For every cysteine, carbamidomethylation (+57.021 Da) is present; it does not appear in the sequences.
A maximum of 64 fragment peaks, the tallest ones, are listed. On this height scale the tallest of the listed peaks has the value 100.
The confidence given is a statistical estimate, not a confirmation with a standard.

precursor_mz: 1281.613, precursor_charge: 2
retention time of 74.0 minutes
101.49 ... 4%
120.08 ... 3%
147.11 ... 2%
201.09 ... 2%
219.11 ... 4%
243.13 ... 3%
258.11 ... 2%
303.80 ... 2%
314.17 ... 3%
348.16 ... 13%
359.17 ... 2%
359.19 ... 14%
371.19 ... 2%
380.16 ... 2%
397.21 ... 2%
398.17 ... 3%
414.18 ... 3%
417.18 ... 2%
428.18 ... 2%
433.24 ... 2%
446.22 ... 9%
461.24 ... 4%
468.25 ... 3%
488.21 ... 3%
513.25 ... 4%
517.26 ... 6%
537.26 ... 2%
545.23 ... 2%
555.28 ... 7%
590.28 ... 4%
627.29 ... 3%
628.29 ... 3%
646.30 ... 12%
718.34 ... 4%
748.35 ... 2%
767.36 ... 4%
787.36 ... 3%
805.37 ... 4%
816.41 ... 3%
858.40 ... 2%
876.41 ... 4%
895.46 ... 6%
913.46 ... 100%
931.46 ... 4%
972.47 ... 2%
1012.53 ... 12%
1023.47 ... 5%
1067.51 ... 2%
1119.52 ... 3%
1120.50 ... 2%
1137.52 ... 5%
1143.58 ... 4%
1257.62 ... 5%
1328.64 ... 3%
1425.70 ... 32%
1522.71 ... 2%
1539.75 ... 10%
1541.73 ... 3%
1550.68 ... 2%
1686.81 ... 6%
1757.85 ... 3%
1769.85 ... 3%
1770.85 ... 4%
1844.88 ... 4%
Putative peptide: FAEIEQSAFNPANMVPGIEASPDK
Probability: 99%
Modifications: none
Molecular formula: C113H172N28O38S
Monoisotopic mass: 2561.2108 Da
Cleavages seen: 20 of 23
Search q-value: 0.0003
Protein: Catalase (LOC116300772, A0A6P8IFP3)
Position in protein: 323-346
Neutral mass: 2561.211 Da
Cleavage: one end was not made by the enzyme
Residues the ladder does not order: F1-A2, G17-I18, P22-D23
Matched peaks: 147.11 y1 | 359.19 y3 | 446.22 y4 | 517.26 y5 | 646.30 y6 | 816.41 y8 | 913.46 y9 | 1012.53 y10 | 1143.58 y11 | 1257.62 y12 | 1328.64 y13 | 1425.70 y14 | 1539.75 y15 | 1686.81 y16 | 1757.85 y17 | 1844.88 y18 | 219.11 b2 | 348.16 b3 | 461.24 b4 | 590.28 b5 | 718.34 b6 | 805.37 b7 | 876.41 b8 | 1023.47 b9 | 1137.52 b10 | 1550.68 b14 | 628.29 y6-H2O | 895.46 y9-H2O | 1522.71 y15-NH3 | 787.36 b7-H2O | 858.40 b8-H2O | 1119.52 b10-H2O | 1120.50 b10-NH3 | 433.24 a4 | 201.09 int AE | 243.13 int EI | 258.11 int EQ | 314.17 int AEI | 359.17 int FNP | 371.19 int IEQ | 397.21 int PGIE | 414.18 int PANM | 468.25 int PGIEA | 513.25 int PANMV | 555.28 int PGIEAS | 120.08 imm. F

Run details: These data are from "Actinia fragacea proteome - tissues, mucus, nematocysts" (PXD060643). The material is from Actinia fragacea. Conditions of this sample: extract: SDT buffer protein extract, trypsin digest. The protein sample was treated with trypsin for digestion. Data were collected with HCD fragmentation on Q Exactive HF.